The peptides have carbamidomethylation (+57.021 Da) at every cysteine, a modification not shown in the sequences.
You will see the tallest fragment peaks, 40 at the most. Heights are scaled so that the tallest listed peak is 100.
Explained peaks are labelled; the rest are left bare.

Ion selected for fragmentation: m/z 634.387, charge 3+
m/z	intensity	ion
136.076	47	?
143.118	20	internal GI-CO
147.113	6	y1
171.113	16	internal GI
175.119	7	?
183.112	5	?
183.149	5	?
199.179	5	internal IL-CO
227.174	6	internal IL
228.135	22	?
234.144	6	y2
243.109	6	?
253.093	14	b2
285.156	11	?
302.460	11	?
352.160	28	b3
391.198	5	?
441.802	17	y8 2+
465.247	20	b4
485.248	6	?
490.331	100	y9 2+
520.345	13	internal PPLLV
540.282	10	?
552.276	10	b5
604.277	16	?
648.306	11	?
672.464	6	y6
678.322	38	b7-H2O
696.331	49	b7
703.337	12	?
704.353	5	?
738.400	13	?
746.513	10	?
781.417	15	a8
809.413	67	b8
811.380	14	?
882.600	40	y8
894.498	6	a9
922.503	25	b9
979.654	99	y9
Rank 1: DHVLSSGILPPLLVLLSK (very strong)
Formula: C89H153N21O24; Share of listed intensity explained: 74%; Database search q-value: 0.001; From protein: Importin subunit alpha (100115840, A0A7M7G5U8); Position in protein: 196-213; Observed mass: 1900.139 Da

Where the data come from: The sample comes from Nasonia vitripennis. The proteins had been digested by trypsin. The instrument in this experiment was Q Exactive HF.